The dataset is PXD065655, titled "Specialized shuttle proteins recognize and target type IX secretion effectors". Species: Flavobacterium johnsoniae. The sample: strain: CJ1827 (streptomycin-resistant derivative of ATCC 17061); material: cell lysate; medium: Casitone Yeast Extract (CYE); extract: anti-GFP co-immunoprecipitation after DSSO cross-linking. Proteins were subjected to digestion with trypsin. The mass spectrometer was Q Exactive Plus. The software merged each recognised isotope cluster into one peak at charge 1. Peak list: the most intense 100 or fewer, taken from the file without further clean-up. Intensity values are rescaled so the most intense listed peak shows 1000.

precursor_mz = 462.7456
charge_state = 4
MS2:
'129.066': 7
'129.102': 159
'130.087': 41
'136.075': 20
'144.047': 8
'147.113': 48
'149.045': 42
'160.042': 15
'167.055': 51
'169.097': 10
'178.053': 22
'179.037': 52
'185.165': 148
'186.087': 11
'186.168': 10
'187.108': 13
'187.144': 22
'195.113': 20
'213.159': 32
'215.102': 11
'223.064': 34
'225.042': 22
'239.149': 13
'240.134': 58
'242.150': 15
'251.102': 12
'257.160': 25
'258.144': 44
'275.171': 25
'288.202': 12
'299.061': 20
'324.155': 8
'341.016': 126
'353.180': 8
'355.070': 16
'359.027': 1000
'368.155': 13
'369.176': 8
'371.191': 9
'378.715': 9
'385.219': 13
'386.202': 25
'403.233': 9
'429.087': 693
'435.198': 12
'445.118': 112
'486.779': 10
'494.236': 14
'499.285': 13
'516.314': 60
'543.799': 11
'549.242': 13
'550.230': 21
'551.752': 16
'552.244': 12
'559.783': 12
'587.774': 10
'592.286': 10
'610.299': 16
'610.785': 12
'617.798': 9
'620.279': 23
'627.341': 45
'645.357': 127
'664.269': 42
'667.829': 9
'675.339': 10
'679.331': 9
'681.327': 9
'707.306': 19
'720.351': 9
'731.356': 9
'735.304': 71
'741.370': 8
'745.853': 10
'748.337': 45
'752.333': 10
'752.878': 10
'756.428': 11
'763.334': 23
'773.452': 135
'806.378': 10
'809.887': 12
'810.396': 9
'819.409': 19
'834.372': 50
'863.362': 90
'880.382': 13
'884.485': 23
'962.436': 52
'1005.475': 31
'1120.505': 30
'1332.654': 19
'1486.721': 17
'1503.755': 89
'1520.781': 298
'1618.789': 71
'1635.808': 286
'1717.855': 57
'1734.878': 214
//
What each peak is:
- y1-18, 129.102
- y1-17, 130.087
- imm Y, 136.075
- y1, 147.113
- a2, 185.165
- a2 M+1, 186.168
- b2, 213.159
- y2-18, 257.160
- y2-17, 258.144
- y2, 275.171
- internal ELQ-18, 353.180
- internal ELQ, 371.191
- y6-17^2+, 378.715
- y3-18, 385.219
- y3-17, 386.202
- y3, 403.233
- internal DYR, 435.198
- y8^2+, 486.779
- y4-17, 499.285
- y4, 516.314
- y9^2+, 543.799
- internal YRDN, 549.242
- internal DYRD, 550.230
- y5-18, 627.341
- y5, 645.357
- y6-17, 756.428
- y6, 773.452
- y13-17^2+, 809.887
- y13-17^2+ M+1, 810.396
- y7-17, 884.485
- b11, 1332.654
- y12-17, 1503.755
- y12, 1520.781
- y13-17, 1618.789
- y13, 1635.808
- y14-17, 1717.855
- y14, 1734.878
Plausible peptides:
#1 IVDYRDNAQKELQQK	firm, 99%
Mods: none
Monoisotopic mass: 1846.9537 Da
Precursor mass error: -0.2 ppm